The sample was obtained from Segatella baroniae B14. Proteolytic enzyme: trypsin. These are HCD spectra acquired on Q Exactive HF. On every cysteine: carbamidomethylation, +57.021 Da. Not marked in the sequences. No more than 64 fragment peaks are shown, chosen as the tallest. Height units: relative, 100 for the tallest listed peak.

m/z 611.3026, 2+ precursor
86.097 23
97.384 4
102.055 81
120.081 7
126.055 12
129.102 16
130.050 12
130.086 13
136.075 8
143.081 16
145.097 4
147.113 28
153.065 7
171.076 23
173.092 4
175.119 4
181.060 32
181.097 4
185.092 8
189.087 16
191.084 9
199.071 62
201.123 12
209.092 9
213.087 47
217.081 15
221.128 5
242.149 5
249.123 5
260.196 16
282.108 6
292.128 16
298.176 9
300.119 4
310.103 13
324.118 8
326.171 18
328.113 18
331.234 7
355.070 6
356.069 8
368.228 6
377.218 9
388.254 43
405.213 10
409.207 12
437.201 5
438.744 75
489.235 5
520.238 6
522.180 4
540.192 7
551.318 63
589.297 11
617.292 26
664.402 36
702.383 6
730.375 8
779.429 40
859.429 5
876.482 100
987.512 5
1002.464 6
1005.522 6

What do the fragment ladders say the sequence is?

The precursor's neutral mass is 1220.591 Da, given m/z 611.3026 and charge 2+.

y ladder, starting at 19.018 for water plus a proton, read from the C-terminus:
y1 147.113: +128.095 = K
y2 260.196: +113.083 = L/I
y3 331.234: +71.038 = A
y4 388.254: +57.020 = G
y5 551.318: +163.064 = Y
y6 664.402: +113.084 = L/I
y7 779.429: +115.027 = D
y8 876.482: +97.053 = P
y9 1005.522: +129.040 = E
End of the y ladder to MH+: 216.08 = a gap consistent with D + T, or E + S

Result: (216.08 Da)EPDLYGALK, incomplete where a mass is shown. L = Leu or Ile.

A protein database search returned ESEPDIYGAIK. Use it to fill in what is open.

216.08 Da is ES, whose residues add up to 216.075.
The peptide's calculated mass is 1220.592 Da.

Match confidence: very high, 99%
Peak identities: y(8) (876.482), a(1) (102.055), y(8)++ (438.744), y(5) (551.318), b(2)-H2O (199.071), PD internal (213.087), y(4) (388.254), y(7) (779.429), y(6) (664.402), y(1) (147.113), PDIYGA internal (617.292), Imm-L/I (86.097), b(3)-H2O (328.113), PDI internal (326.171), a(2) (189.087), y(1)-H2O (129.102), YGA internal (292.128), y(2) (260.196), b(2) (217.081), y(1)-NH3 (130.086), IYGA internal (405.213), Imm-Y (136.075), PD-CO internal (185.092), y(3) (331.234), b(5)-H2O (540.192), y(9) (1005.522), y(9)-H2O (987.512), GAI internal (242.149), PDIY internal (489.235)